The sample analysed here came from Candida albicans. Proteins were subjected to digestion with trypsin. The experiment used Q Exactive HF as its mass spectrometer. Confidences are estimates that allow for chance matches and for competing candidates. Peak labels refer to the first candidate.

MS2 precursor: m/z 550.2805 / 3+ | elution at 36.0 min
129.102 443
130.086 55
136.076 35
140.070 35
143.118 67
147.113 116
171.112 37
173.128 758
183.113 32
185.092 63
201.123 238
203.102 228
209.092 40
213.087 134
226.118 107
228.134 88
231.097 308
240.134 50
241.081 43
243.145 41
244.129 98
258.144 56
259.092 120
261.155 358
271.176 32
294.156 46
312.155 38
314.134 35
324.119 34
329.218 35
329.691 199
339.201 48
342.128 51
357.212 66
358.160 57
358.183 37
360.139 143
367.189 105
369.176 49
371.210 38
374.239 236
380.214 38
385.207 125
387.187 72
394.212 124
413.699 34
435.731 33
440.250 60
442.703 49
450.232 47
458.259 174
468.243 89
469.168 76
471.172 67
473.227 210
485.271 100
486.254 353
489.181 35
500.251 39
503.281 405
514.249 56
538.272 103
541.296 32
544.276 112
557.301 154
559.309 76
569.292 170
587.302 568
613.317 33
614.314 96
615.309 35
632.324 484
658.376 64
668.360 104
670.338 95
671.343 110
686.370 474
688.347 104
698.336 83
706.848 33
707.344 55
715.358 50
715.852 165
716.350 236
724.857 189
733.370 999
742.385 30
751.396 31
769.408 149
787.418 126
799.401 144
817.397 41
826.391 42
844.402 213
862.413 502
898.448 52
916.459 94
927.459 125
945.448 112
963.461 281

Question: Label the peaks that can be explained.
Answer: 147.113 -> y1 | 261.155 -> y2 | 374.239 -> y3 | 503.281 -> y4 | 632.324 -> y5 | 733.370 -> y6 | 367.189 -> y6^2 | 862.413 -> y7 | 963.461 -> y8 | 724.857 -> y12^2 | 201.123 -> b2 | 329.218 -> b3 | 458.259 -> b4 | 587.302 -> b5 | 294.156 -> b5^2 | 686.370 -> b6 | 787.418 -> b7 | 394.212 -> b7^2 | 916.459 -> b8 | 129.102 -> y1-H2O | 130.086 -> y1-NH3 | 243.145 -> y2-H2O | 244.129 -> y2-NH3 | 357.212 -> y3-NH3 | 485.271 -> y4-H2O | 486.254 -> y4-NH3 | 614.314 -> y5-H2O | 715.358 -> y6-H2O | 716.350 -> y6-NH3 | 358.183 -> y6-H2O^2 | 844.402 -> y7-H2O | 945.448 -> y8-H2O | 473.227 -> y8-H2O^2 | 715.852 -> y12-H2O^2 | 183.113 -> b2-H2O | 440.250 -> b4-H2O | 569.292 -> b5-H2O | 668.360 -> b6-H2O | 769.408 -> b7-H2O | 385.207 -> b7-H2O^2 | 898.448 -> b8-H2O | 500.251 -> b9-H2O^2 | 173.128 -> a2 | 559.309 -> a5 | 658.376 -> a6 | 544.276 -> prec-H2O^3 | 203.102 -> TE-CO internal | 213.087 -> TE-H2O internal | 231.097 -> TE internal | 240.134 -> KE-H2O internal | 241.081 -> EE-H2O internal | 258.144 -> KE internal | 259.092 -> EE internal | 342.128 -> ETE-H2O internal | 358.160 -> EEV internal | 360.139 -> ETE internal | 369.176 -> KEE-H2O internal | 387.187 -> KEE internal | 489.181 -> ETEE internal

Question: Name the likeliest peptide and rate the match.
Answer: TVKEEVTETEELNK
Reliability: near certain, 99%
Probable co-eluting peptide: GLGAGANPEVGR/2 at m/z 549.29, with 171.112 -> b2 | 228.134 -> b3 | 557.301 -> y5 | 671.343 -> y6 | 742.385 -> y7 | 799.401 -> y8 | 927.459 -> y10